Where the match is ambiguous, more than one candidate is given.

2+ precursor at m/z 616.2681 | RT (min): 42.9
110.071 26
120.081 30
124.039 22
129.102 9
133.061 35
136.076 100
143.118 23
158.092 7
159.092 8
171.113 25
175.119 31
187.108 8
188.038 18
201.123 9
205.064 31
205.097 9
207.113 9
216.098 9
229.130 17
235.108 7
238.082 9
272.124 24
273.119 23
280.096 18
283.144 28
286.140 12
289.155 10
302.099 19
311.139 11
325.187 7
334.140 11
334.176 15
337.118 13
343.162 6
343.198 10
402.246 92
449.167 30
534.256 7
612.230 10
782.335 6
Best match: VAYFGEDIGM[Oxidation]N
ID confidence: high
Monoisotopic mass: 1230.5227 Da | Error: -0.8 ppm | Matched intensity: 47% | Bond coverage: 6 of 10 | Observed mass: 1230.522 Da | Cleavage: one end was not made by the enzyme
Fragment annotation:
120.081 F immonium
133.061 y1
136.076 Y immonium
143.118 a2
171.113 b2
216.098 y2-64
273.119 y3-64
280.096 y2
286.140 DIG internal
302.099 GED internal
334.140 FGE internal
334.176 b3
337.118 y3
449.167 FGED internal
782.335 b7

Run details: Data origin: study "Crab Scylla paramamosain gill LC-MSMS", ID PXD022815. The biological source of the sample is Scylla paramamosain. Protease used: trypsin. The fragmentation method was HCD, and the measurements were made on Orbitrap Fusion Lumos.